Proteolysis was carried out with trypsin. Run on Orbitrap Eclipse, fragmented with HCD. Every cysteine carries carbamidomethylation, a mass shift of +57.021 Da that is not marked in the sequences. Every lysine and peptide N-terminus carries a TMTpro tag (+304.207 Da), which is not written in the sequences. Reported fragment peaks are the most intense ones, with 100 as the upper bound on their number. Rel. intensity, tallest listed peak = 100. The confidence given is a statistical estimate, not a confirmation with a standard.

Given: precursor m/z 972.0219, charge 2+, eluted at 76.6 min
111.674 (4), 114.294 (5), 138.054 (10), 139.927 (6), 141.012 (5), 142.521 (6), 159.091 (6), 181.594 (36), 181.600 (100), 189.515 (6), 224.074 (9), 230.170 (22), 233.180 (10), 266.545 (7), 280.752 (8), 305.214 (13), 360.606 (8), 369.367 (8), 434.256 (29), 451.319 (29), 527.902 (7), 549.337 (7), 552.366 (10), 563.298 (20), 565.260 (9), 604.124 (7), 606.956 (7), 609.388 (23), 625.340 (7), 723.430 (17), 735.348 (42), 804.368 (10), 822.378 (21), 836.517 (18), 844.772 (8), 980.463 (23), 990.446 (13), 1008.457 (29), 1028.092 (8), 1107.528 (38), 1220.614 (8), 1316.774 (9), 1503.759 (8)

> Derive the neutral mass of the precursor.
First m/z − 1.00728, then × 2: 1942.029 Da.

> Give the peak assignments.
451.32,y1
552.37,y2
609.39,y3
723.43,y4
836.52,y5
434.26,b1
563.30,b2
735.35,b4
822.38,b5
1008.46,b6
1107.53,b7
1220.61,b8
804.37,b5-H2O
990.45,b6-H2O
980.46,a6
159.09,immonium W
305.21,intact tag

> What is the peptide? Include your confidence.
1. EEGDSWVLNGTK [very high]